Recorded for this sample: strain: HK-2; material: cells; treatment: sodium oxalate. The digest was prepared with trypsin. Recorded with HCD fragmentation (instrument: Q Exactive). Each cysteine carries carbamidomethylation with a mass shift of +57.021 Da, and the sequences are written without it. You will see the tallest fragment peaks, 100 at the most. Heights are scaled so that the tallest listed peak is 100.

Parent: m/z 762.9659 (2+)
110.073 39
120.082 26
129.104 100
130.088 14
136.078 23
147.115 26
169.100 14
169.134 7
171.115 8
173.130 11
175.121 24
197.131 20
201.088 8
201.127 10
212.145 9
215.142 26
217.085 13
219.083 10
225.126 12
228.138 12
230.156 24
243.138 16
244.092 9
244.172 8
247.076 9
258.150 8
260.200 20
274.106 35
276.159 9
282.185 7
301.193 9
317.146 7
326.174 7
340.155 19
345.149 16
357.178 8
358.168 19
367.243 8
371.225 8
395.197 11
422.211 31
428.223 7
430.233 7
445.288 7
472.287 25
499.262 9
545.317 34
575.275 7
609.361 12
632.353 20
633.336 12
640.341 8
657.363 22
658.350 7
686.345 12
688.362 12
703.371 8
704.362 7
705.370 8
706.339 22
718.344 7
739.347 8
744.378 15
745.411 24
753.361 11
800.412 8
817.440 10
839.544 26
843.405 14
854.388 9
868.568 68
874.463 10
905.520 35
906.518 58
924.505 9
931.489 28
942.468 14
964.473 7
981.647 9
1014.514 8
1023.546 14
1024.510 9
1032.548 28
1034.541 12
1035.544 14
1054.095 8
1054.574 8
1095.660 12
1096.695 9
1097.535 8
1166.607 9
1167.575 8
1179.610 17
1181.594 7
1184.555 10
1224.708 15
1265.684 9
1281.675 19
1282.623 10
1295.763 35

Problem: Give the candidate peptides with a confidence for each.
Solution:
1) TKAENIPAVVIEIK (confident, 99%)

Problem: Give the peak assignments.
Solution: 129.10 y1-18 | 130.09 y1-17 | 147.12 y1 | 212.15 b2-18 | 230.16 b2 | 260.20 y2 | 301.19 b3 | 371.23 y3-18 | 430.23 b4 | 640.34 b6-17 | 657.36 b6 | 868.57 y8 | 906.52 b9-18 | 924.51 b9 | 981.65 y9 | 1095.66 y10 | 1224.71 y11 | 1295.76 y12

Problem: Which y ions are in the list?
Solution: y1, y2, y8, y9, y10, y11 and y12.

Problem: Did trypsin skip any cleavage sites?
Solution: The count is 1, after K2.

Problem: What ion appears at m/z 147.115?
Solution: The peak at m/z 147.115 is the ion y1, which here means the last residue (K), charge 1+.